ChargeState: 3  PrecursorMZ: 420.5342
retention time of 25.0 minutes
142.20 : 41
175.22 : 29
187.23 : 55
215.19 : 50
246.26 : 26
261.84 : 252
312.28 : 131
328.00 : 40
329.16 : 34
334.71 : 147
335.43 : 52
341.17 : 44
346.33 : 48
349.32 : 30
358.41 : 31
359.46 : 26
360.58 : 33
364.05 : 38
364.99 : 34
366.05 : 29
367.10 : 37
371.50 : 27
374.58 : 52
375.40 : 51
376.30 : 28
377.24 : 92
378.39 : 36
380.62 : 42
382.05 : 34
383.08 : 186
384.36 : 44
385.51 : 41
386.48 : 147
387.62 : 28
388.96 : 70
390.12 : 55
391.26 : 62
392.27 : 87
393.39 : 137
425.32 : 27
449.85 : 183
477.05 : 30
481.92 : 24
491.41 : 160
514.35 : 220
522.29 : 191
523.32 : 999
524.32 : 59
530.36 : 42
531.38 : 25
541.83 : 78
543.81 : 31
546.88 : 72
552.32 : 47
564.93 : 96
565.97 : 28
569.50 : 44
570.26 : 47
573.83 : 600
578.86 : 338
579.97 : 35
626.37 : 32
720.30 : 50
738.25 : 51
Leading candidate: LTM(ox)TC(cam)DPIHR
Estimated probability: 0.99
Modifications: oxidation on M3 and carbamidomethylation on C5
Chemical formula: C51H86N16O17S2
Calculated mass: 1258.5798 Da
Precursor mass error: +0.7 ppm
Cleavages seen: 6 of 9
Source protein: GH20802p (Dmel\CG2233, Q9W3L4)
Neutral mass: 1258.581 Da
Order not shown by the fragments: T4-D6, I8-H9
Ions assigned:
175.22 → y1
215.19 → b2
261.84 → y4²⁺
312.28 → y2 or b5²⁺
383.08 → y9³⁺
425.32 → y3
449.85 → y7²⁺
514.35 → y8-H2O²⁺
522.29 → y4
523.32 → y8²⁺
564.93 → y9-H2O²⁺
573.83 → y9²⁺
738.25 → b6

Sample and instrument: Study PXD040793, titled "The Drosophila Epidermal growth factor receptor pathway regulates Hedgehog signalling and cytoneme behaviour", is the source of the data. Species of origin: Drosophila melanogaster. Sample details: material: whole larvae; genotype: act-Gal4, Gal80ts > UAS-Ihog-RFP; treatment: RFP-Trap pull-down of Ihog-RFP; time: 18 h transgene expression; extract: RFP-Trap immunoprecipitate. Digested with trypsin. Mass spectrometer: LTQ Orbitrap Velos. Fragmentation method: CID. Fragment tolerance: 0.5 m/z.